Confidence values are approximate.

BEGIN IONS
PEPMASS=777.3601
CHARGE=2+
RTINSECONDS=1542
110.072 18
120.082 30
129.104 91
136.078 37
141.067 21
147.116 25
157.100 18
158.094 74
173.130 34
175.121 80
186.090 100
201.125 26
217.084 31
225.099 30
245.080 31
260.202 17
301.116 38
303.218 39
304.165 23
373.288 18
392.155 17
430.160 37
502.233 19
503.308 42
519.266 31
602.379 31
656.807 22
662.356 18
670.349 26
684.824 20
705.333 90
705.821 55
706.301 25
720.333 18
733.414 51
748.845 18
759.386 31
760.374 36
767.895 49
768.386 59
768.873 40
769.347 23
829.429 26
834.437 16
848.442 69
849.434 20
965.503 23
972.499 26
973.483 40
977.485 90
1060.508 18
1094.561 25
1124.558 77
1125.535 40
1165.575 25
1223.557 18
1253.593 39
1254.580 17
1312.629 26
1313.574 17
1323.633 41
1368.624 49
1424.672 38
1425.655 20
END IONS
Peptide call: NADEFEDMVAEKR
Match confidence: firm, 99%
PTMs: none
Elemental formula: C64H100N18O25S
Matched intensity: 38%
Source protein: Large ribosomal subunit protein uL16 (RPL10, P27635)
Protein positions: 177-189
Taxon: Homo sapiens
Cleavage: one end was not made by the enzyme
Order not shown by the fragments: A10-E11
Matched peaks: b2 (186.09) | y8 (977.49) | y1 (175.12) | y9 (1124.56) | a2 (158.09) | y7 (848.44) | y6 (733.41) | y11 (1368.62) | y4 (503.31) | y10 (1253.59) | y2 (303.22) | b3 (301.12) | b4 (430.16) | y5 (602.38) | Imm-F (120.08) | y11++ (684.82) | y12++ (720.33)

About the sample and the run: Source species: Homo sapiens. Recorded for this sample: strain: HK-2; material: cells. Proteolytic enzyme: trypsin. Mass spectrometer: Q Exactive. Fragmentation method: HCD.